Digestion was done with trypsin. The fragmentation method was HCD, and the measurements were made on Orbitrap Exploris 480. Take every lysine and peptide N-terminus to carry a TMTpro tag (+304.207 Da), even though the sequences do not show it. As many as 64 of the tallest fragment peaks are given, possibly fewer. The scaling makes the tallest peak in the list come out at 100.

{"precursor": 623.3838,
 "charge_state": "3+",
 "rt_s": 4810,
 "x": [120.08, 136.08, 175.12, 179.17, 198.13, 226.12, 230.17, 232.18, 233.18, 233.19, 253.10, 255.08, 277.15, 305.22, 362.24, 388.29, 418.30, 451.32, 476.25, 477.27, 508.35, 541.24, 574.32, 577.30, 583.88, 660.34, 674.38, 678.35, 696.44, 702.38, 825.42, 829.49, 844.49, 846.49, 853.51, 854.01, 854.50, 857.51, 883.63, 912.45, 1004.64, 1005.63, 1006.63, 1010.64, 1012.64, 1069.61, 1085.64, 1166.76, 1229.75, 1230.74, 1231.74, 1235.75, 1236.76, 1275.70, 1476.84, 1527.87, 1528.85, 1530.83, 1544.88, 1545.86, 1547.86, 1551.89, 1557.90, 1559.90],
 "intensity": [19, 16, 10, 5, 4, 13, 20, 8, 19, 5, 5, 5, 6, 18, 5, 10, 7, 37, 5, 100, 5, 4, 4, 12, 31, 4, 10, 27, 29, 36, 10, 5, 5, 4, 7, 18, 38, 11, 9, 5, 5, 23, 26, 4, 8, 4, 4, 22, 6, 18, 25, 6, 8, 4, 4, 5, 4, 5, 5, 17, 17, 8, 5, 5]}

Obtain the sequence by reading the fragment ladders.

Precursor at m/z 623.3838 and 3+, hence neutral mass 1867.130 Da.

The y ions, taken from the C-terminus, build up from water plus a proton (19.018):
y1 451.32: +432.30 = K(+304.21)
y2 883.63: +432.31 = K(+304.21)
y4 1166.76: +283.13 = tentatively P + W, order unknown
Last y ion to MH+: 701.38 = an unresolved gap

The b-ion series, read from the N-terminus, with a start of 1.007 (one proton):
b1 362.24: +361.23 = G with the terminal +304.21
b2 477.27: +115.03 = D
b3 574.32: +97.05 = P
b4 702.38: +128.06 = Q

What the steps support is GDPQ<283.13>KK; they leave the rest open.

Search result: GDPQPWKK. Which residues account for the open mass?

PW weighs 283.132, for the gap of 283.13.
Peptide mass: 1867.114 Da (calculated).

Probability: 99%
Fragment assignments: 451.32 y1, 883.63 y2, 1166.76 y4, 583.88 y4^2, 696.44 y6^2, 362.24 b1, 477.27 b2, 574.32 b3, 702.38 b4, 674.38 a4, 305.22 cleaved tag